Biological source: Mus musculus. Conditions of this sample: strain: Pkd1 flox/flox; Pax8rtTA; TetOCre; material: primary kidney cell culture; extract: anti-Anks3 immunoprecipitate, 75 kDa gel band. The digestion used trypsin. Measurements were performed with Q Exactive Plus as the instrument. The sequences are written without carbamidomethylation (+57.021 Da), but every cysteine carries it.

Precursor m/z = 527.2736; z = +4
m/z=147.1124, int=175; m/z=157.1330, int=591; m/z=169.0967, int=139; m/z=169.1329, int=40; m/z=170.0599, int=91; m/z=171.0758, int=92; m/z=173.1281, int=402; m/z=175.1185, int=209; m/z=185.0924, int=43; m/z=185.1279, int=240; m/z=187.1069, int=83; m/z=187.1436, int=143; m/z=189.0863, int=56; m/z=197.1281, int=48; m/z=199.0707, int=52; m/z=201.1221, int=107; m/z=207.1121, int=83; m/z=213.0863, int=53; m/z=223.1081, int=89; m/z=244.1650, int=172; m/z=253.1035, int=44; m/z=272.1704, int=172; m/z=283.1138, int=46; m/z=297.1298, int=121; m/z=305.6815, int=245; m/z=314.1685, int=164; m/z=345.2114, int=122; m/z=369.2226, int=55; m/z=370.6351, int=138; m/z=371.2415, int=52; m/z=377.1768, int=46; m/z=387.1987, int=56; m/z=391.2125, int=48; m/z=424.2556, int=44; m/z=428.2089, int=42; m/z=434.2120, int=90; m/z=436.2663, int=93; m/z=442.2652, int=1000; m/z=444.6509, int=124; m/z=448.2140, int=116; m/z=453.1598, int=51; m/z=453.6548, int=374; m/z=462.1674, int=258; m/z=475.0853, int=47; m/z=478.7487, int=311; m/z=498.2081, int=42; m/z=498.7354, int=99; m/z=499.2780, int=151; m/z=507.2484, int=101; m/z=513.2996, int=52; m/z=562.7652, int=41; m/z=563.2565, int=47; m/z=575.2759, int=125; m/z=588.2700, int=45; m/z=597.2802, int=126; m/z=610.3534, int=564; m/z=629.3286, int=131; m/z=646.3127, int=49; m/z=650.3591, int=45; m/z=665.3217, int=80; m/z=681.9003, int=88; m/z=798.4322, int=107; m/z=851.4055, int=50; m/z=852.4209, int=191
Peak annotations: [(147.1124, "y1 +K"), (345.2114, "y3 +PT"), (442.2652, "y4 +P"), (513.2996, "y5 +A"), (610.3534, "y6 +P"), (305.6815, "y6^2+"), (798.4322, "y8 +ST"), (185.1279, "b2 +AL"), (424.2556, "y4-18"), (646.3127, "b13-17^2+"), (157.1330, "a2"), (428.2089, "int PDKS")]
Ranked matches:
1) ALPDKSPPSSAEQSTPAPPTK (0.90)
Modified residues: none
Elemental formula: C91H148N24O33
Theoretical neutral mass: 2105.0641 Da
Precursor mass error: +0.6 ppm
Cleavages seen: 7 of 20
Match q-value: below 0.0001
Protein match: Ladinin-1 (Lad1, P57016)
Position in protein: 323-343
Protein's organism: Mus musculus